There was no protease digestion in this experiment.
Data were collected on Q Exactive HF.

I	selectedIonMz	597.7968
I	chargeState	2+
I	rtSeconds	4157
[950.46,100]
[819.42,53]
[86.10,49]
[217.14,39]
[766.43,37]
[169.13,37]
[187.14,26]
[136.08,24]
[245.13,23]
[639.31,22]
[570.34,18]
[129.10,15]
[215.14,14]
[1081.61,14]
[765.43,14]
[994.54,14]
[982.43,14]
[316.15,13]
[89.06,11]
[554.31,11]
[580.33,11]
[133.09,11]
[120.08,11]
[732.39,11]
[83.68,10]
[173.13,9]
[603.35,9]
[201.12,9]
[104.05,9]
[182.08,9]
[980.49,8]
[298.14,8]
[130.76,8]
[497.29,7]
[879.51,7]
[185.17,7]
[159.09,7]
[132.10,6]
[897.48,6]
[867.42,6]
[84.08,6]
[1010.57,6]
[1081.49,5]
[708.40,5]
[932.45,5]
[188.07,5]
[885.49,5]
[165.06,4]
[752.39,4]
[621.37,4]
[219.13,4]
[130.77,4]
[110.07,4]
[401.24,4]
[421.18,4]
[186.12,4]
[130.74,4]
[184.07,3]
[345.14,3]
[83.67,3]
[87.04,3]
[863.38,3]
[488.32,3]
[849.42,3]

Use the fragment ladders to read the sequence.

A neutral mass of 1193.579 Da follows from the precursor at m/z 597.7968 with charge 2+.

The y series goes from the C-terminus, and its starting value is water plus a proton (19.018):
y1 132.10: +113.08 = L/I
y2 219.13: +87.03 = S
y4 488.32: +269.19 = possibly L/I + R
y5 603.35: +115.03 = D
y6 732.39: +129.04 = E
y7 819.42: +87.03 = S
y8 950.46: +131.04 = M
Spacing between the final y ion and MH+: 244.13 = possibly F + P, or L/I + M

Stepping through the b ions from the N-terminus, beginning from a proton (1.007):
b2 245.13: +244.12 = possibly F + P, or L/I + M
b? 863.38: +618.25 = residues left unassigned
From the end of the b ladder to the whole peptide (MH+, less water): 313.20 = residues left unassigned

From b 863.38, y 488.32 and the neutral mass: 156.11 = R
From b 863.38, y 219.13 and the neutral mass: 113.08 = L/I

So far the sequence reads [244.12 Da]MSEDRLSL, with masses in place of the unread parts. Any L could be I.

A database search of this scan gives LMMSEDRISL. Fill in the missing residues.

LM weighs 244.125, for the gap of 244.12.
Peptide mass: 1193.578 Da (calculated).

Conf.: 99%
Marked peaks:
- y(8), 950.46
- y(7), 819.42
- immonium L/I, 86.10
- a(2), 217.14
- b(2), 245.13
- y(6), 732.39
- y(5), 603.35
- y(2)-18, 201.12
- immonium M, 104.05
- y(1), 132.10
- y(8)-18, 932.45
- y(2), 219.13
- b(7), 863.38
- y(4), 488.32
Further peaks fit a co-eluting peptide: LSDIGSGIRYL/2 at m/z 597.33, with b(3) 316.15, y(5) 621.37, y(6) 708.40, y(7) 765.43